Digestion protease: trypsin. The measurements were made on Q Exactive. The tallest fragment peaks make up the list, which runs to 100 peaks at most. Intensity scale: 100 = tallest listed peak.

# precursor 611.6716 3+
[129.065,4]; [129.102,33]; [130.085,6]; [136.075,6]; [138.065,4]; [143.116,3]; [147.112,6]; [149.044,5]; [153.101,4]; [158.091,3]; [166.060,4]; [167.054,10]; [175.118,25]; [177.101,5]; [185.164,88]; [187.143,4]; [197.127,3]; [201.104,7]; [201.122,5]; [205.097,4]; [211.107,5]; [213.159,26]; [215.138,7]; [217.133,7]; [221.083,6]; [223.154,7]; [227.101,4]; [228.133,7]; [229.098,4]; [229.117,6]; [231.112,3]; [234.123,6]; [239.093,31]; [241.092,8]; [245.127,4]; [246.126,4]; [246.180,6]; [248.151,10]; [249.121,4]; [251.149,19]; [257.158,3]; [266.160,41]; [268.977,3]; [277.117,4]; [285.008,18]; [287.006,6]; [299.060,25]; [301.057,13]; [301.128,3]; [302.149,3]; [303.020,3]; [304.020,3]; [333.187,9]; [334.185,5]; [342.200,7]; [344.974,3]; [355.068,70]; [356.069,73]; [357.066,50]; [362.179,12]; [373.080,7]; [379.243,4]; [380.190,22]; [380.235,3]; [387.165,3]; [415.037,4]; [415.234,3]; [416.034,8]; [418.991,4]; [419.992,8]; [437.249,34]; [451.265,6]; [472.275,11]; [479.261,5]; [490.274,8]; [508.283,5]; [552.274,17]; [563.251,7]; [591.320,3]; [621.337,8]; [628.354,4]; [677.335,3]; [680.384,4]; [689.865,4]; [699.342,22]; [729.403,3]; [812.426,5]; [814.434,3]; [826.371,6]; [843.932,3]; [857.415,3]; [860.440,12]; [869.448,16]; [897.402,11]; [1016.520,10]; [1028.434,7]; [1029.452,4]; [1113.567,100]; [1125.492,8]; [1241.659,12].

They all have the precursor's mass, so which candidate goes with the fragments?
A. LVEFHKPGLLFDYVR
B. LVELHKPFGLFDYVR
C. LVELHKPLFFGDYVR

It is B, LVELHKPFGLFDYVR. The b and y ion matches total 7 for A, 13 for B and 10 for C.

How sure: 0.99
Fragment matches: imm Y = 136.075; y1-NH3+ = 158.091; y1+ = 175.118; a2+ = 185.164; b2+ = 213.159; y2-NH3+ = 257.158; internal PFG = 302.149; b3+ = 342.200; internal ELH-H2O = 362.179; internal LHK = 379.243; internal ELH = 380.190; internal PFGL = 415.234; y3+ = 437.249; internal VELH = 479.261; internal ELHK = 508.283; y4+ = 552.274; y10++ = 621.337; y11++ = 689.865; y5+ = 699.342; y6+ = 812.426; y7+ = 869.448; y8+ = 1016.520; y9+ = 1113.567; y10+ = 1241.659